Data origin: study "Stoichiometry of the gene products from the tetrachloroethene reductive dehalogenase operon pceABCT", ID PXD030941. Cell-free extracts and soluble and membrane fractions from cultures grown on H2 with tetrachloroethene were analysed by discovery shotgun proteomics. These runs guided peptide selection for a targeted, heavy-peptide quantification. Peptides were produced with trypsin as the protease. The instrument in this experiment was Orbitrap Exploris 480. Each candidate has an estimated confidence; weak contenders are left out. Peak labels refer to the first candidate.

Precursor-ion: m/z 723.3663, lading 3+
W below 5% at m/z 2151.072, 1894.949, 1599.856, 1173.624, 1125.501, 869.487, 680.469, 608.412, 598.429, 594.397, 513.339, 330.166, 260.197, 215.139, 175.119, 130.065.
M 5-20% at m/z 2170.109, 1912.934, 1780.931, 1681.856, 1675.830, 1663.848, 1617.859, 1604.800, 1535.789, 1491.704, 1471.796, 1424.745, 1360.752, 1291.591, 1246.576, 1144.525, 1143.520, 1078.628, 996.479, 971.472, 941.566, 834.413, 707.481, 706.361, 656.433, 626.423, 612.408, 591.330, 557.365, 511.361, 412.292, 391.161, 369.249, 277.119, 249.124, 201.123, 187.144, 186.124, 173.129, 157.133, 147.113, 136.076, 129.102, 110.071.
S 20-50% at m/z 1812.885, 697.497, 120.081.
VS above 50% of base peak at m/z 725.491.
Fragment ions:
175.119: y1 +R
591.330: y5
706.361: y6 +D
834.413: y7 +Q
971.472: y8 +H
1143.520: y10 +GD
1912.934: y17
1125.501: y10-H2O
157.133: a2
110.071: immonium H
120.081: immonium F
1144.525: y10+i
Interpretation: ALATHALSIFGDHQDVMSVR
Reliability: probable, 90%
Other possibilities: none
Calculated monoisotopic mass: 2167.0844 Da
Share of listed intensity explained: 16%
Cleavages seen: 7 of 19
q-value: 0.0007
Neutral mass: 2167.077 Da
Another precursor seems to contribute: FENVEQGAM(ox)AHGIDVPSLIK (3+, m/z 724.36): y1 147.113, y2 260.197, b2 277.119, b3 391.161, y5 557.365, y6 656.433, y9 941.566, y10 1078.628, y16 1681.856, y17 1780.931